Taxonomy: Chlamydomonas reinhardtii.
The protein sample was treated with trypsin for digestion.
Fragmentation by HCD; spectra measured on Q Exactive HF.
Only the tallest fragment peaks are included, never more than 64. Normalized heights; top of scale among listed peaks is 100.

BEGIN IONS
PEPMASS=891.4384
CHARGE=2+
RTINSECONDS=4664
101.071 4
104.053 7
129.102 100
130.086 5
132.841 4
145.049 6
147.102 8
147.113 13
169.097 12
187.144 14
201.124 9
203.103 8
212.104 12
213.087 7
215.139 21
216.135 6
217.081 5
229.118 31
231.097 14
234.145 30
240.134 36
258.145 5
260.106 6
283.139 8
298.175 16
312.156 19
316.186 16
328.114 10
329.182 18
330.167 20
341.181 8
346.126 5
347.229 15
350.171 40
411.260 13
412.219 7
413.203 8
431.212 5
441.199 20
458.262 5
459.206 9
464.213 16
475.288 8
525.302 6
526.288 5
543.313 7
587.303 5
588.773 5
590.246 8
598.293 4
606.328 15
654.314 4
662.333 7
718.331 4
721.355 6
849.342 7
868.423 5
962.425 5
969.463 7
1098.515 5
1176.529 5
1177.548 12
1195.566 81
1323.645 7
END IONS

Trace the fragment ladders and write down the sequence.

The precursor at m/z 891.4384, charge 2+, has a neutral mass of 1780.862 Da.

From the C-terminus, the y series, with water plus one proton (19.018) as its origin:
y1 147.113: +128.095 = K
y2 234.145: +87.032 = S
y3 347.229: +113.084 = L/I
y4 475.288: +128.059 = Q
y5 606.328: +131.040 = M
y6 721.355: +115.027 = D
y7 868.423: +147.068 = F
y8 969.463: +101.040 = T
y9 1098.515: +129.052 = E
y10 1195.566: +97.051 = P
Remainder from the last y ion to MH+: 586.30 = a stretch that the mass alone does not identify

The b ladder begins at 1.007 (a proton) and is read from the N-terminus:
b2 229.118: +228.111 = possibly D + L/I, or E + V, or M + P (order not shown)
b3 330.167: +101.049 = T
b4 459.206: +129.039 = E
b5 587.303: +128.097 = K

Reading, N- to C-terminus: [228.111 Da]TEKPETFDMQLSK (unresolved stretches are given as masses). L stands for leucine or isoleucine, which have the same mass.

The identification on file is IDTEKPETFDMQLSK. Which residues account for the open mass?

228.111: ID, 228.111 by calculation
Its calculated mass is 1780.855 Da, and the precursor gives 1780.862.

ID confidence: 0.99
Matched peaks: 147.113 is y1, 234.145 is y2, 347.229 is y3, 475.288 is y4, 606.328 is y5, 721.355 is y6, 868.423 is y7, 969.463 is y8, 1098.515 is y9, 1195.566 is y10, 598.293 is y10++, 662.333 is y11++, 229.118 is b2, 330.167 is b3, 459.206 is b4, 587.303 is b5, 588.773 is b10++, 718.331 is b12++, 129.102 is y1-H2O, 130.086 is y1-NH3, 216.135 is y2-H2O, 458.262 is y4-NH3, 1177.548 is y10-H2O, 312.156 is b3-H2O, 441.199 is b4-H2O, 201.124 is a2, 431.212 is a4, 203.103 is internal-TE-CO, 213.087 is internal-TE-H2O, 217.081 is internal-DT, 231.097 is internal-TE, 240.134 is internal-EK-H2O, 258.145 is internal-EK, 260.106 is internal-MQ, 328.114 is internal-DTE-H2O, 329.182 is internal-QLS, 346.126 is internal-DTE, 590.246 is internal-PETFD, 101.071 is Imm-Q, 104.053 is Imm-M